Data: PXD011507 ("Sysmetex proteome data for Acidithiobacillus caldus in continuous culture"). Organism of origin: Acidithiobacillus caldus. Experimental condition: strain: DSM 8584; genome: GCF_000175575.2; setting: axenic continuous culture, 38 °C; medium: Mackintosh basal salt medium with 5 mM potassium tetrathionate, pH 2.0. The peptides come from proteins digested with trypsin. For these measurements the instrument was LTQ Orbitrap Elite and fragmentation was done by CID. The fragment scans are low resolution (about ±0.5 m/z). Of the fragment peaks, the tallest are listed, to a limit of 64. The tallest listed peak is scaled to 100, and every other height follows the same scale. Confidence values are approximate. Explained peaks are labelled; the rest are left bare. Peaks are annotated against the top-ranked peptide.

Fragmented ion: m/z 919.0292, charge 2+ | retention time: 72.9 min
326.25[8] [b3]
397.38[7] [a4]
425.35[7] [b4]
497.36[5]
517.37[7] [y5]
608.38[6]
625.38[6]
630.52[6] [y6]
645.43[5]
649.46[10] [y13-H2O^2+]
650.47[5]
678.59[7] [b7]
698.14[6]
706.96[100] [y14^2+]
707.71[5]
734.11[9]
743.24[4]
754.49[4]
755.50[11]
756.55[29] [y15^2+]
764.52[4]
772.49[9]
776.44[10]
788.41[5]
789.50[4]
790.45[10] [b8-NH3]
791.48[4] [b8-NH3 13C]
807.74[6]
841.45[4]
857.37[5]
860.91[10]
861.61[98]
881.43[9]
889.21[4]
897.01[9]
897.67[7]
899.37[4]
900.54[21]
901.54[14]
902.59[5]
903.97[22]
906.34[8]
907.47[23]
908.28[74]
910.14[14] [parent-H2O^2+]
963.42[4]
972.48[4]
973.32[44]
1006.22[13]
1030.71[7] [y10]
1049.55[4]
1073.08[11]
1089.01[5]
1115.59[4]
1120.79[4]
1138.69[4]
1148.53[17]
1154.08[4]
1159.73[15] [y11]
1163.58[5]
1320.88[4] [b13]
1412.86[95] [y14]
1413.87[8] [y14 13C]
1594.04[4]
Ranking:
  LLVVPGVEADDVIGTLAR (prob. 0.90)
Formula: C82H141N21O26; Monoisotopic mass: 1836.0357 Da; Bonds covered: 6 of 17; Protein match: DNA polymerase I (polA, A0A1E7YJU1); Location: 103-120; Organism: Acidithiobacillus caldus; Order not fixed by the main ion series: L1-V3, P5-V7, A9-V12, G14-R18